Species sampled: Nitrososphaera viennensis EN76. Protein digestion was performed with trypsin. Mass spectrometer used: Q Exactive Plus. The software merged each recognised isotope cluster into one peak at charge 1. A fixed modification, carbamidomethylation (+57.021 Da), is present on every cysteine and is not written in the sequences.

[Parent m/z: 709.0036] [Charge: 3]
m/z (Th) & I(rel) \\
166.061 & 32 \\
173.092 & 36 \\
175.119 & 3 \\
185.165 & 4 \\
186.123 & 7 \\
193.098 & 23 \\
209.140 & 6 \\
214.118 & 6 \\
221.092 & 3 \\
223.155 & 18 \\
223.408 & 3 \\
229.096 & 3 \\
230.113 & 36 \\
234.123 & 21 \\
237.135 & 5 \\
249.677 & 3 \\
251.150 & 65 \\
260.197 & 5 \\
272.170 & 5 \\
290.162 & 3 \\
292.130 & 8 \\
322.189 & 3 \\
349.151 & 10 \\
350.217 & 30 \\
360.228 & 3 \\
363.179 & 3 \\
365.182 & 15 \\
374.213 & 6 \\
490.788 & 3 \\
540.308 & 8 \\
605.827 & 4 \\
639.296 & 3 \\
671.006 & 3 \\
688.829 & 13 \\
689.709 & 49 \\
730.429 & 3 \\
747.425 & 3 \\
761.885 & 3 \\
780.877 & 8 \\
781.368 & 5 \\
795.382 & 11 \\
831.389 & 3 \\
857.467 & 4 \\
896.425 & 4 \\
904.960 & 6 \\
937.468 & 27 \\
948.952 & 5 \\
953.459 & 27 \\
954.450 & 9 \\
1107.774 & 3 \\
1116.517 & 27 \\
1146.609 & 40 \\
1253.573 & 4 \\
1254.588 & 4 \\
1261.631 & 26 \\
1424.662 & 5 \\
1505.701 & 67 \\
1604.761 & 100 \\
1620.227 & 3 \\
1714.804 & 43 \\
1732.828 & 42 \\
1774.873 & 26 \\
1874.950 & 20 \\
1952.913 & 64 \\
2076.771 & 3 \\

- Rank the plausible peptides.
  1. TAGYQVEDDAVNDTARFPR [very high]

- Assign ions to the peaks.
  b2 at 173.092 | y1 at 175.119 | int. VN-28 at 186.123 | int. GY-28 at 193.098 | int. VN at 214.118 | int. GY at 221.092 | b3 at 230.113 | y2 at 272.170 | int. YQ at 292.130 | int. GYQ at 349.151 | y6^2+ at 374.213 | y12^2+ at 688.829 | y6 at 747.425 | y10 at 1146.609 | y11 at 1261.631 | y13 at 1505.701 | y14 at 1604.761 | y15-18 at 1714.804 | y15 at 1732.828 | y17 at 1952.913